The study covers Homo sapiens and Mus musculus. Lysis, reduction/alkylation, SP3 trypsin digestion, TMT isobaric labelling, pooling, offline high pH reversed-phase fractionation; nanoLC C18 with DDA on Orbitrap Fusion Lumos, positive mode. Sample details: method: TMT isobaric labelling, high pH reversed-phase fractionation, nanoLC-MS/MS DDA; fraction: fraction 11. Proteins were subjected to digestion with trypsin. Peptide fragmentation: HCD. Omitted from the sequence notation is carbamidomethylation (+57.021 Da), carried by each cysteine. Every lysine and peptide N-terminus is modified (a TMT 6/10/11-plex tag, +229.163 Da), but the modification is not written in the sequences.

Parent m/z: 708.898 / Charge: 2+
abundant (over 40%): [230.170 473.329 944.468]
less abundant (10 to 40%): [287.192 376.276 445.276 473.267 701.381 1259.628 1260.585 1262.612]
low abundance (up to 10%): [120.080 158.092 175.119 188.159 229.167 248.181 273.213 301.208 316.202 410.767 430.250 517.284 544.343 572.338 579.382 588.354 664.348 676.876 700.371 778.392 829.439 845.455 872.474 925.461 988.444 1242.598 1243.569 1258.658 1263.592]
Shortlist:
1) GWVEQDPK	confident
Chemical formula: C59[13C]8H103N13[15N]2O18 | Theoretical neutral mass: 1415.7815 Da | Bonds covered: 7 of 7 | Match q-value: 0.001 | Neutral mass: 1415.781 Da | Peptide ends: one end was not made by the enzyme | Order taken from the database: none
Assigned peaks:
ion	m/z
y1	376.276
y2	473.329
y3	588.354
y5	845.455
b1	287.192
b2	473.267
b3	572.338
b4	701.381
b5	829.439
b6	944.468
a2	445.276
a3	544.343
whole tag	230.170